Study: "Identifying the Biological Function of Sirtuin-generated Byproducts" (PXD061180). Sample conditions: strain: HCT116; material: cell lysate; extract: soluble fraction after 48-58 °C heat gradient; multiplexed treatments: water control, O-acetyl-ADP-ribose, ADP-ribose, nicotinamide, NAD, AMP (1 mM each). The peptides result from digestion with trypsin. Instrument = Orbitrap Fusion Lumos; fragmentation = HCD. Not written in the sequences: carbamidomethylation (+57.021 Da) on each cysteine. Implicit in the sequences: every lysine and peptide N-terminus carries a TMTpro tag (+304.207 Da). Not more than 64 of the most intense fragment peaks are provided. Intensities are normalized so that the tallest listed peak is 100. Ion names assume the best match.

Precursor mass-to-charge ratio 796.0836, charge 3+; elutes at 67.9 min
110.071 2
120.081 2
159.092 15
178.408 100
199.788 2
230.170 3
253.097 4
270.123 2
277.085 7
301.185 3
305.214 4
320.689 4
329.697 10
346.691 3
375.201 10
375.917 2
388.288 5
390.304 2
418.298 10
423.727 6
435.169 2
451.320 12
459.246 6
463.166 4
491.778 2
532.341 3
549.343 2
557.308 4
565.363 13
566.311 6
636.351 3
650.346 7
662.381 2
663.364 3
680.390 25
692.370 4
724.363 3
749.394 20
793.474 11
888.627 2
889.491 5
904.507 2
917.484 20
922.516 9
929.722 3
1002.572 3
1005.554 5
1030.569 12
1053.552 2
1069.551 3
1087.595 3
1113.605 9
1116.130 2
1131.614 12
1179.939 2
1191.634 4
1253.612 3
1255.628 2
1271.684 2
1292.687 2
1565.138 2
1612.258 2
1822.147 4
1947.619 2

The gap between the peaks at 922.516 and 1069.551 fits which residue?
Gap of 147.035 observed, consistent with residue mass 147.035 for methionine (M) with oxidation.

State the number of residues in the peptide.
Residue count: 15.

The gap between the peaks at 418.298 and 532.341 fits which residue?
The residue matching the gap of 114.043 is asparagine (N), residue mass 114.043.

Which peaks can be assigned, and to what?
451.32 → y1 +K
565.36 → y2 +N
680.39 → y3 +D
793.47 → y4 +I
922.52 → y5 +E
1069.55 → y6 +M(+15.99)
1255.63 → y7 +W
418.30 → b1 +I
532.34 → b2 +N
692.37 → b3 +C
749.39 → b4 +G
917.48 → b6 +PA
1030.57 → b7 +L
1131.61 → b8 +T
662.38 → y3-H2O
663.36 → y3-NH3
904.51 → y5-H2O
1005.55 → y6-CH4SO
1191.63 → y7-CH4SO
1292.69 → y8-CH4SO
1113.61 → b8-H2O
390.30 → a1
889.49 → a6
1002.57 → a7
277.09 → internal-M(+15.99)E
435.17 → internal-TWM(+15.99)
463.17 → internal-WM(+15.99)E
159.09 → imm W
305.21 → tag ion

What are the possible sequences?
INCGPALTWM(+15.99)EIDNK [99%]

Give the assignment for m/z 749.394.
Ion b4 is the peak at m/z 749.394: the first 4 residues (INCG), charge 1+.